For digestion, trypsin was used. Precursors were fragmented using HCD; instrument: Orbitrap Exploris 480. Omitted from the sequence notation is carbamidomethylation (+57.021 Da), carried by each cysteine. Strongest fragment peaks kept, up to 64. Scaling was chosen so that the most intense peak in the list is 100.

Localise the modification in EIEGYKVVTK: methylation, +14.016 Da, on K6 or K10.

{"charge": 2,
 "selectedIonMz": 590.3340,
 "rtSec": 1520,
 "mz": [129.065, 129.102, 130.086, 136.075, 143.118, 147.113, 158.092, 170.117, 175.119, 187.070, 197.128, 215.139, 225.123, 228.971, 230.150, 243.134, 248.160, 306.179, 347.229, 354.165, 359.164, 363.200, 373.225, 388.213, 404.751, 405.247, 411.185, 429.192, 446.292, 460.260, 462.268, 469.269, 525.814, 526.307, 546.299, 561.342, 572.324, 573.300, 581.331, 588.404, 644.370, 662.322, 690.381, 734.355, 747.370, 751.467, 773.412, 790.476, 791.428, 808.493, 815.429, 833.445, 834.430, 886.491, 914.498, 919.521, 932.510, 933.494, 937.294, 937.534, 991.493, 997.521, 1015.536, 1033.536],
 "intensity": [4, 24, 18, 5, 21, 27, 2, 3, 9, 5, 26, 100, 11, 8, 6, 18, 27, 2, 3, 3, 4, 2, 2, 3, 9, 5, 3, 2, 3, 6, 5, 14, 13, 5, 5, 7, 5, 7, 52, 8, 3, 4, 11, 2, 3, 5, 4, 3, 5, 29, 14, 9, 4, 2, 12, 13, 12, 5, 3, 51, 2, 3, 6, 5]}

Site = K6; peptide = EIEGYK[+14.0157]VVTK. ion(s): y1 at 147.113, y2 at 248.160 and b8 at 932.510 | fits: K6 | does not fit: K10.

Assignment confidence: 90%
Peak identities: y1-H2O (129.102), y1-NH3 (130.086), immonium Y (136.075), y1 (147.113), internal-EG (187.070), a2 (215.139), b2-H2O (225.123), y2-H2O (230.150), b2 (243.134), y2 (248.160), internal-YK[+14.0157] (306.179), y3 (347.229), b3-H2O (354.165), internal-GYK[+14.0157] (363.200), y7^2 (404.751), internal-YK[+14.0157]V (405.247), b4-H2O (411.185), b4 (429.192), y4 (446.292), y8-H2O^2 (460.260), internal-GYK[+14.0157]V (462.268), y8^2 (469.269), y9^2 (525.814), parent-H2O^2 (581.331), y5 (588.404), y6 (751.467), y7-H2O (790.476), y7 (808.493), b7-H2O (815.429), b7 (833.445), b8-H2O (914.498), y8-H2O (919.521), b8 (932.510), y8 (937.534), b9-H2O (1015.536)